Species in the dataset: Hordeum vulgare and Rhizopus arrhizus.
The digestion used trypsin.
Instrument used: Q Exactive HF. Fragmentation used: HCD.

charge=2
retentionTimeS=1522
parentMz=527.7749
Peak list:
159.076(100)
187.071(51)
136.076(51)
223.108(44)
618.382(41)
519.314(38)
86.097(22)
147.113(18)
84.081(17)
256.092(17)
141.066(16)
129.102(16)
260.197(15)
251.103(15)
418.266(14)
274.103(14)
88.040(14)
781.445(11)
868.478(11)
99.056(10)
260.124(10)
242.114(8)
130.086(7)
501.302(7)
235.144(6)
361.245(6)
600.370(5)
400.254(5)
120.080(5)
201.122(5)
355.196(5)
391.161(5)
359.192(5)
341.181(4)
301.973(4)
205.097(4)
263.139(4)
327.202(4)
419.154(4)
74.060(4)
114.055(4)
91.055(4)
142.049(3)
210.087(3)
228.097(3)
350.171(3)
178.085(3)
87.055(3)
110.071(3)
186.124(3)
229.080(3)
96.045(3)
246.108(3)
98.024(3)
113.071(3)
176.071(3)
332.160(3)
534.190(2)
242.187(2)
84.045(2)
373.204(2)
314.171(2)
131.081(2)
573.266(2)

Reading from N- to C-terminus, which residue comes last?
The residue is lysine (K).

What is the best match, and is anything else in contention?
DASYVTGTLK
ID confidence: 99%

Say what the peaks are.
a(2) = 159.076; b(2) = 187.071; immonium Y = 136.076; int. SY-CO = 223.108; y(6) = 618.382; y(5) = 519.314; immonium L/I = 86.097; y(1) = 147.113; immonium K-NH3 = 84.081; b(3)-H2O = 256.092; y(1)-H2O = 129.102; y(2) = 260.197; int. SY = 251.103; y(4) = 418.266; b(3) = 274.103; a(1) = 88.040; y(7) = 781.445; y(8) = 868.478; int. TGT = 260.124; int. TGT-H2O = 242.114; y(1)-NH3 = 130.086; y(5)-H2O = 501.302; int. YV-CO = 235.144; y(3) = 361.245; y(6)-H2O = 600.370; y(4)-H2O = 400.254; int. VT = 201.122; int. VTGT = 359.192; int. YV = 263.139; b(4)-H2O = 419.154; immonium T = 74.060; int. SYV = 350.171; a(3) = 246.108; int. SYV-H2O = 332.160; y(2)-H2O = 242.187

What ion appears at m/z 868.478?
Peak m/z 868.478 -> y(8): the last 8 residues (SYVTGTLK), charge 1+.

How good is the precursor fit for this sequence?
m/z calculated: 527.7744. Resulting error: +1.0 ppm.

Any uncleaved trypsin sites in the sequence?
None.